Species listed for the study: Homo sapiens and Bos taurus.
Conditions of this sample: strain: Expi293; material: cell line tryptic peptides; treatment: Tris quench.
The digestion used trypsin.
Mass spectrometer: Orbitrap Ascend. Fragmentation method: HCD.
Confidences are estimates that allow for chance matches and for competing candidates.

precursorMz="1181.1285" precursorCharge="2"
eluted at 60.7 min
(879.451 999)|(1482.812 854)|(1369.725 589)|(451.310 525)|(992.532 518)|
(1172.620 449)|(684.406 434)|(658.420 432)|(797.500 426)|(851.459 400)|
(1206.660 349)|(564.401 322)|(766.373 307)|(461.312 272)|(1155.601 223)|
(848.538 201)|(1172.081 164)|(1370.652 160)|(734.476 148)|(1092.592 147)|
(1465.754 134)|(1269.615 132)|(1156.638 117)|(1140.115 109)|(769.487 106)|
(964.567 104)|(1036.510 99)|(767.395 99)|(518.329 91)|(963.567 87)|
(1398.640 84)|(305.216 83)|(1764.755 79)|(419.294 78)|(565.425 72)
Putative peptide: [TMTpro]-RGPC[Trioxidation]IIYNEDNGIIK[TMTpro] (0.85)
Modified residues: a TMTpro tag on the N-terminus, trioxidation on C4 and a TMTpro tag on K15; Elemental formula: C90[13C]14H171N23[15N]4O32S; Calculated monoisotopic mass: 2360.2655 Da; Precursor mass error: -9.8 ppm; Share of listed intensity explained: 70%; Backbone bonds with an ion: 11 of 14
Fragment ions:
y1	451.310
b1	461.312
b2	518.329
y2	564.401
b4	766.373
y5	848.538
a5	851.459
b5	879.451
y6	963.567
y6 isotope	964.567
b6	992.532
y7	1092.592
b7	1155.601
precursor-NH3++	1172.620
y8	1206.660
y9	1369.725
y10-NH3	1465.754
y10	1482.812